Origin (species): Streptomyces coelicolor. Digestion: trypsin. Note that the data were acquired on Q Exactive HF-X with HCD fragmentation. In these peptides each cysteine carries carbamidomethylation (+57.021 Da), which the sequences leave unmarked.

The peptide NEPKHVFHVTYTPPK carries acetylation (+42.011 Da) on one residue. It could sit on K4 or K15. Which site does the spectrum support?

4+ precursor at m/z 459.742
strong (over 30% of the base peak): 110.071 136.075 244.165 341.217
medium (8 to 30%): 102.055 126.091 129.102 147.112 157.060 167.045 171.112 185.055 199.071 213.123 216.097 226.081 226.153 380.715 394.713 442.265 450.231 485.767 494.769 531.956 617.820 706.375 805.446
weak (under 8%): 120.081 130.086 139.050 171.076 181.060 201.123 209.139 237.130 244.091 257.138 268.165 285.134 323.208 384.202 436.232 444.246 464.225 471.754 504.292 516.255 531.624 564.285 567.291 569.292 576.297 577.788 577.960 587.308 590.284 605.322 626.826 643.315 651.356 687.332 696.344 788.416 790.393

The fragment evidence, y2+ at 244.165, y3+ at 341.217 and y6+ at 706.375, agrees with K4 but not with K15. The location is K4: NEPK[Acetyl]HVFHVTYTPPK.

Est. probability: 99%
Fragment annotation: 102.055: imm. E, 110.071: imm. H, 120.081: imm. F, 126.091: imm. K(ac)-NH3, 129.102: y1-H2O+, 130.086: y1-NH3+, 136.075: imm. Y, 147.112: y1+, 171.112: y3++, 201.123: VT internal, 213.123: y4-NH3++, 216.097: a2+, 226.081: b2-H2O+, 226.153: y2-H2O+, 244.091: b2+, 244.165: y2+, 257.138: FH-CO internal, 268.165: PK[Acetyl] internal, 285.134: FH internal, 323.208: y3-H2O+, 341.217: y3+, 384.202: HVF internal, 394.713: y7-NH3++, 442.265: y4+, 471.754: y8++, 504.292: PK[Acetyl]HV internal, 516.255: b8++, 531.624: y13+++, 531.956: y13+++ M+1, 605.322: y5+, 651.356: PK[Acetyl]HVF internal, 706.375: y6+, 788.416: y7-NH3+, 805.446: y7+